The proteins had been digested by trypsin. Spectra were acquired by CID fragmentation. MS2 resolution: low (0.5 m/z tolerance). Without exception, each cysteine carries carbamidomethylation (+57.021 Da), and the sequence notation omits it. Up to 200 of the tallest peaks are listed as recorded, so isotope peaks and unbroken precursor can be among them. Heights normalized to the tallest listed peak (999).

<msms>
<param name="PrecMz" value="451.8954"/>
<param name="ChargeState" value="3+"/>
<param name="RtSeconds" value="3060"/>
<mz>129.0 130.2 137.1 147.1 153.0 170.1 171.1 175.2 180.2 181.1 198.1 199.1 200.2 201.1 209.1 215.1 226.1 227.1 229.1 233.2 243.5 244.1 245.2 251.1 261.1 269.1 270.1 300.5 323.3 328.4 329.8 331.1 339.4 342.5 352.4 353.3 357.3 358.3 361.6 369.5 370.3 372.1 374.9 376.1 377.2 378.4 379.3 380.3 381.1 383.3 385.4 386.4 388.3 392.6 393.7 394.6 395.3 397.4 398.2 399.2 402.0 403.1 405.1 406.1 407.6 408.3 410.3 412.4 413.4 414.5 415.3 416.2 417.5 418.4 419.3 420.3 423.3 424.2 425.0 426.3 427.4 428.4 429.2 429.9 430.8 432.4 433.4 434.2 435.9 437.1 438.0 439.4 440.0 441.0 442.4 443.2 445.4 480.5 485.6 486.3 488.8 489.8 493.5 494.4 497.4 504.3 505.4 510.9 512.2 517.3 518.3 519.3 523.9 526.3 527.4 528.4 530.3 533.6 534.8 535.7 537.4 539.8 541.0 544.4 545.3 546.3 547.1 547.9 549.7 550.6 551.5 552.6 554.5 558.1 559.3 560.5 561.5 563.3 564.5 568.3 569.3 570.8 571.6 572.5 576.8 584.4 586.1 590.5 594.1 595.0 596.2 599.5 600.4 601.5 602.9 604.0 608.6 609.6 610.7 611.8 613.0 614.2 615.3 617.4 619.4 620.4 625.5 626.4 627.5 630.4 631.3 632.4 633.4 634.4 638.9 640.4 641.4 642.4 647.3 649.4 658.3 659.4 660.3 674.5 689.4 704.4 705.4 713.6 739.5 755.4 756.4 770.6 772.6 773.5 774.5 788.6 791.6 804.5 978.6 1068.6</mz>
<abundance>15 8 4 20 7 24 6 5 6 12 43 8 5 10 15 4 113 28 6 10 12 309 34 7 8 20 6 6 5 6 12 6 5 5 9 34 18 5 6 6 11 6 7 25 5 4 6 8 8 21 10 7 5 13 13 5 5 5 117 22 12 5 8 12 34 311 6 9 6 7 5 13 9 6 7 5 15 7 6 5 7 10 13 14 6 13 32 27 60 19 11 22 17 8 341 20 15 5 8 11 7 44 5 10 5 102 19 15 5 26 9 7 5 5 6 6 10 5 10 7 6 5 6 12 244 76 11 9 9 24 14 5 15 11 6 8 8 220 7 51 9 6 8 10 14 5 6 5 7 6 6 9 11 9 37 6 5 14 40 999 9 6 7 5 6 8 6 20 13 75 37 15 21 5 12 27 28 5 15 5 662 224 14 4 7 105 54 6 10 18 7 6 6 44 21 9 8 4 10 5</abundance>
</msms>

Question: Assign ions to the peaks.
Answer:
| m/z | ion |
|---|---|
| 353.3 | y6 2+ |
| 408.3 | y11 3+ |
| 442.4 | b8-H2O 2+ |
| 489.8 | y9 2+ |
| 563.3 | y10 2+ |
| 568.3 | y5 |
| 569.3 | y5 isotope |
| 602.9 | y11-H2O 2+ |
| 611.8 | y11 2+ |

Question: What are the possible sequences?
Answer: MPFSSVHDAQVK[+8.0142] - 99%

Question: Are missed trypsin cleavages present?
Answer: Missed cleavages: none.

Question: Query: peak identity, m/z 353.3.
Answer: m/z 353.3 is due to y6 2+, that is, the last 6 residues (HDAQVK), charge 2+.